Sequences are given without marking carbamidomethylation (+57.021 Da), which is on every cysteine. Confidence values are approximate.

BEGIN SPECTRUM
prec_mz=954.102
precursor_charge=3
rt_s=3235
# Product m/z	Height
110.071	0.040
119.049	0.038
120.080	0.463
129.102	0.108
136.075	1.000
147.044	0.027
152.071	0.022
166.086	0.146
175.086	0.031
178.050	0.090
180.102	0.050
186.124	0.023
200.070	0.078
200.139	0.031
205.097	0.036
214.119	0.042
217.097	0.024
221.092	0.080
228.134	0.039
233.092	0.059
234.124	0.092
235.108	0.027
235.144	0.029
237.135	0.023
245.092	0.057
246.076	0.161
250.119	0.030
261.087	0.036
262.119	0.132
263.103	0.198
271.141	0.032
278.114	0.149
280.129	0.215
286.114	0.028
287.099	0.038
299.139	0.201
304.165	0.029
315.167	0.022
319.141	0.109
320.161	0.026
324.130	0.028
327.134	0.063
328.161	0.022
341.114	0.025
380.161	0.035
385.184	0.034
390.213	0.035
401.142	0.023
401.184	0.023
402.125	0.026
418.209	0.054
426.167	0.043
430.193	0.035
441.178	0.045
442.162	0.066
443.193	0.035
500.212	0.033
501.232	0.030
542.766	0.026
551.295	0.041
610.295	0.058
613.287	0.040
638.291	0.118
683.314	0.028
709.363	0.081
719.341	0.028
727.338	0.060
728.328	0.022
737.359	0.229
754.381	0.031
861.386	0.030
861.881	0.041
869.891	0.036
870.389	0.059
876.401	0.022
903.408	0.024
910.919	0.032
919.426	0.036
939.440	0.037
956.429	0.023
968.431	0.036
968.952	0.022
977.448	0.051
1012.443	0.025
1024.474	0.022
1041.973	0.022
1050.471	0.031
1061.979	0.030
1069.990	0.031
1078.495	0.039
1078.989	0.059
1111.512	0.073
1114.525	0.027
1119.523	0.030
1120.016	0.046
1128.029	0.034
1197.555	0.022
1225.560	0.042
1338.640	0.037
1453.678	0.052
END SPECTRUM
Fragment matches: 166.086 = y1 +F | 280.129 = y2 +N | 443.193 = y3 +Y | 315.167 = b3 +ADK | 430.193 = b4 +D | 501.232 = b5 +A | 638.291 = b6 +H | 737.359 = b7 +V | 1012.443 = b9 +W[Dioxidation]G | 1111.512 = b10 +V | 1225.560 = b11 +N | 613.287 = b11^2 | 1338.640 = b12 +L | 1453.678 = b13 +D | 727.338 = b13^2 | 869.891 = b16^2 +GNN | 919.426 = b17^2 +V | 1078.495 = b20^2 +NFG | 1128.029 = b21^2 +V | 262.119 = y2-H2O | 263.103 = y2-NH3 | 426.167 = y3-NH3 | 719.341 = b7-H2O | 861.386 = b16-NH3^2 | 910.919 = b17-NH3^2 | 1069.990 = b20-NH3^2 | 1119.523 = b21-NH3^2 | 610.295 = a6 | 709.363 = a7 | 186.124 = int VN-CO | 200.139 = int NL-CO | 205.097 = int FG | 214.119 = int VN | 228.134 = int NL | 237.135 = int HV | 250.119 = int YN-CO | 271.141 = int GVN | 278.114 = int YN | 286.114 = int GNN | 287.099 = int DGN | 299.139 = int YY-CO | 304.165 = int FGV | 319.141 = int NFG | 320.161 = int GVY | 324.130 = int DAH | 327.134 = int YY | 328.161 = int NNV | 385.184 = int GNNV | 401.142 = int DGNN | 418.209 = int VNFG | 441.178 = int YYN | 110.071 = imm H | 120.080 = imm F | 136.075 = imm Y | 861.881 = b16-NH3^2+i | 870.389 = b16^2+i | 1078.989 = b20^2+i | 1120.016 = b21-NH3^2+i
Best match: ADKDAHVW[Dioxidation]GVNLDGNNVNFGVYYNF
Estimated confidence: 85%
Mods: dioxidation on W8
Elemental formula: C129H178N34O41
Calculated mass: 2859.2889 Da
Share of listed intensity explained: 73%
Bonds covered: 17 of 24
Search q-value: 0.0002
Measured neutral mass: 2859.284 Da
Stretches of unproven order: A1-K3, W8-G9, G14-N16, N18-G20

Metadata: This sample is of Prevotella intermedia ATCC 25611 = DSM 20706 origin. Anaerobic culture 24 h; membrane, vesicle and culture fluid fractions; partial TFMS deglycosylation; SDS-PAGE into 12 gel segments, in-gel trypsin digestion; nanoLC-MS/MS on Orbitrap Fusion Lumos with FAIMS (-25/-45 V), HCD and targeted CID. Conditions of this sample: strain: ATCC 25611; medium: brain-heart infusion and tryptic soy broth with hemin, vitamin K and cysteine; time: 24 h growth. The protein sample was treated with trypsin for digestion. Note that the instrument was Orbitrap Fusion Lumos.